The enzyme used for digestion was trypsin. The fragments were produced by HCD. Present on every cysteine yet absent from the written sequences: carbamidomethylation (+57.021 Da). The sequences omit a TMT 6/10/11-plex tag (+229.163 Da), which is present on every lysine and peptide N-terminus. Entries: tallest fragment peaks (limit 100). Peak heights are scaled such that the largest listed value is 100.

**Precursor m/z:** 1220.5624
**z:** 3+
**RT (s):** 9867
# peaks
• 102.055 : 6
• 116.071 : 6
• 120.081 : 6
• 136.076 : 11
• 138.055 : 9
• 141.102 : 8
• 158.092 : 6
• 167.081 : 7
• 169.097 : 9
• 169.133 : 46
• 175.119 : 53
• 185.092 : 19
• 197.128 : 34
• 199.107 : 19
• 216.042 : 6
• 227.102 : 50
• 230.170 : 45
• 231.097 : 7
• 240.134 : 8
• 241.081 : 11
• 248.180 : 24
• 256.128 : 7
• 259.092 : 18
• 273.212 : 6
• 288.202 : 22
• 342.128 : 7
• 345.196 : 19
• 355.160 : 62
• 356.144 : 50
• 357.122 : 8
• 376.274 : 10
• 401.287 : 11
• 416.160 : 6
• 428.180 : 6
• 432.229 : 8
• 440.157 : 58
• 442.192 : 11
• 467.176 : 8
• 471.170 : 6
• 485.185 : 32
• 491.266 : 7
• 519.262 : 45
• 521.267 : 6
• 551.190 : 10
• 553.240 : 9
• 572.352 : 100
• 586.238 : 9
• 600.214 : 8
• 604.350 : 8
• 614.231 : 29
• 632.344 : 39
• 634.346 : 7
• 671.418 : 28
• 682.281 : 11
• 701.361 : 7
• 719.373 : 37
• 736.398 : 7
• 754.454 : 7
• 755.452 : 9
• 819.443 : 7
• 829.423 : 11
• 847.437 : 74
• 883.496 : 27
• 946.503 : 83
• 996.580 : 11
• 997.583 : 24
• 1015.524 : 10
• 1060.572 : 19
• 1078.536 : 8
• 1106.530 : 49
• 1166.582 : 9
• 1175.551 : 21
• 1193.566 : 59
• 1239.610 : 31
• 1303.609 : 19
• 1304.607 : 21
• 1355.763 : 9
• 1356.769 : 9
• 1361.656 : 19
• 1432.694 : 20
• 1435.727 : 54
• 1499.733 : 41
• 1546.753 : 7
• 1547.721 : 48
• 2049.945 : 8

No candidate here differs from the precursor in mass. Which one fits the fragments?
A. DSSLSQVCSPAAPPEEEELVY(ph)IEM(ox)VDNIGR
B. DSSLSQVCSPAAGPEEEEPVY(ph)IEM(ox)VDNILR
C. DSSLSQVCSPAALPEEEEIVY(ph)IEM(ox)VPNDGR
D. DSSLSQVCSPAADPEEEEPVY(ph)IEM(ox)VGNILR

D, sequence DSSLSQVCSPAADPEEEEPVY(ph)IEM(ox)VGNILR.

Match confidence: 0.99
Identified fragments:
- 175.119: y(1)
- 288.202: y(2)
- 401.287: y(3)
- 572.352: y(5)
- 671.418: y(6)
- 1060.572: y(9)
- 1303.609: y(10)
- 1499.733: y(12)
- 345.196: b(1)
- 432.229: b(2)
- 519.262: b(3)
- 632.344: b(4)
- 719.373: b(5)
- 847.437: b(6)
- 946.503: b(7)
- 1106.530: b(8)
- 1193.566: b(9)
- 1361.656: b(11)
- 1432.694: b(12)
- 1547.721: b(13)
- 158.092: y(1)-NH3
- 754.454: y(7)-CH4SO
- 883.496: y(8)-CH4SO
- 996.580: y(9)-CH4SO
- 1239.610: y(10)-CH4SO
- 1435.727: y(12)-CH4SO
- 701.361: b(5)-H2O
- 829.423: b(6)-H2O
- 1175.551: b(9)-H2O
- 491.266: a(3)
- 604.350: a(4)
- 819.443: a(6)
- 1078.536: a(8)
- 141.102: PA-CO internal
- 167.081: SP-H2O internal
- 169.097: PA internal
- 169.133: PV-CO internal
- 185.092: SP internal
- 197.128: PV internal
- 199.107: PE-CO internal
- 227.102: PE internal
- 231.097: EE-CO internal
- 240.134: PAA internal
- 241.081: EE-H2O internal
- 256.128: SPA internal
- 259.092: EE internal
- 342.128: DPE internal
- 355.160: PAAD internal
- 356.144: PEE internal
- 357.122: Y(ph)I internal
- 416.160: CSPA internal
- 440.157: PVY(ph) internal
- 471.170: DPEE internal
- 485.185: PEEE internal
- 553.240: PVY(ph)I internal
- 614.231: PEEEE internal
- 682.281: PVY(ph)IE internal
- 102.055: imm. E
- 136.076: imm. Y
- 216.042: imm. Y(ph)
- 230.170: cleaved tag
- 1304.607: y(10) 13C